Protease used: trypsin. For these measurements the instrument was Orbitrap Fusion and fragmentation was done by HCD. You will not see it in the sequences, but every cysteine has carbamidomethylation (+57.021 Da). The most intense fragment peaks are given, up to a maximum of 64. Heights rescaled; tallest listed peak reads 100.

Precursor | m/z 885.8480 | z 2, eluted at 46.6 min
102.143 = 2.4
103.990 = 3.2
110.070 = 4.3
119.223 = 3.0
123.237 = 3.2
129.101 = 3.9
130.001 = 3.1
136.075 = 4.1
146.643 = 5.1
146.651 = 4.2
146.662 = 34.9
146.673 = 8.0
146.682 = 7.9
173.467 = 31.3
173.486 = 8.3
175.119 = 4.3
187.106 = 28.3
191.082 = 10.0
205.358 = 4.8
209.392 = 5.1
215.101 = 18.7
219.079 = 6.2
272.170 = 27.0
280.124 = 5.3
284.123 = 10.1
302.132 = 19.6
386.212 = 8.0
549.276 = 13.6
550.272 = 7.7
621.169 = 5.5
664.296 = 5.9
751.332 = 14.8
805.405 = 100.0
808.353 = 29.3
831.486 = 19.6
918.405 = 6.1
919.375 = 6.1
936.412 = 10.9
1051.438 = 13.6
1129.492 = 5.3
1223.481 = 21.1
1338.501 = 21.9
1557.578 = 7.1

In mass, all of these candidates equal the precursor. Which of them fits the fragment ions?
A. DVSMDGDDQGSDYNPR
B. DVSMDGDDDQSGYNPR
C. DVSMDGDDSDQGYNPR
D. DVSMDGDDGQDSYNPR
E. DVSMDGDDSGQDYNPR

DVSMDGDDQGSDYNPR, candidate A. Matched b and y ions stand at 13 for A, 10 for B, 10 for C, 11 for D and 11 for E.

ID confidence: firm
What each peak is:
808.353	y7
187.106	a2
272.170	y2
1338.501	y12
1223.481	y11
302.132	b3
215.101	b2
751.332	y6
1051.438	y9
549.276	y4
936.412	y8
284.123	b3-H2O
191.082	int. SM-CO
386.212	y3
219.079	int. SM
918.405	y8-H2O
664.296	y5
175.119	y1
136.075	imm Y